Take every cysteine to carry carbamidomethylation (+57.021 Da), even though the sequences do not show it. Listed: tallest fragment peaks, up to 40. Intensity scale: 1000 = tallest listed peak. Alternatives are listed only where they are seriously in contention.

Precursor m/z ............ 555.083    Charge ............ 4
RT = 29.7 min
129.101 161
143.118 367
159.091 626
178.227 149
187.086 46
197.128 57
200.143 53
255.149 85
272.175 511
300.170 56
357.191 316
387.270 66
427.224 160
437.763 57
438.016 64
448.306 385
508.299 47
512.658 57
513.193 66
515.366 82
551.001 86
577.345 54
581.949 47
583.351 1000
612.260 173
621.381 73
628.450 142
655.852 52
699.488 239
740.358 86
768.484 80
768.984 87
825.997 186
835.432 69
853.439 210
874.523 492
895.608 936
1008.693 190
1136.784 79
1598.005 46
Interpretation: GIWIPDGENVKIPVAIKVLR
P(correct): 0.99
PTMs: none
Elemental formula: C104H173N27O26
Monoisotopic mass: 2216.3045 Da
Bond coverage: 11 of 19
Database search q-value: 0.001
Protein match: Receptor tyrosine-protein kinase erbB-2 (ERBB2, P04626)
Position in protein: 737-756
Fragment ions:
129.101 161 ?
143.118 367 a2
159.091 626 imm(W)
178.227 149 ?
187.086 46 ?
197.128 57 internal-PV
200.143 53 ?
255.149 85 ?
272.175 511 internal-IW-CO
300.170 56 internal-IW
357.191 316 b3
387.270 66 y3
427.224 160 ?
437.763 57 ?
438.016 64 ?
448.306 385 y8 2+
508.299 47 ?
512.658 57 y14 3+
513.193 66 internal-PDGEN
515.366 82 y4
551.001 86 y15 3+
577.345 54 ?
581.949 47 ?
583.351 1000 y16 3+
612.260 173 internal-PDGENV
621.381 73 ?
628.450 142 y5
655.852 52 ?
699.488 239 y6
740.358 86 ?
768.484 80 y14 2+
768.984 87 y14 2+ M+1
825.997 186 y15 2+
835.432 69 ?
853.439 210 ?
874.523 492 y16 2+
895.608 936 y8
1008.693 190 y9
1136.784 79 y10
1598.005 46 ?

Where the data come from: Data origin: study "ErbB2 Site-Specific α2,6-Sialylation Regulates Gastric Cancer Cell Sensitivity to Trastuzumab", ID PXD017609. Organism of origin: Homo sapiens. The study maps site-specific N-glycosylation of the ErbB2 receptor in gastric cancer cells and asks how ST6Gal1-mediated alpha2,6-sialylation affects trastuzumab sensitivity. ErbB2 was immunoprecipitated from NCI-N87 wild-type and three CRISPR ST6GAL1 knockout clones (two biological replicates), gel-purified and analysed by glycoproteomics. Sample details: material: ErbB2 immunoprecipitate, gel band. Digestion of the proteins employed trypsin. These are HCD spectra acquired on Orbitrap Fusion.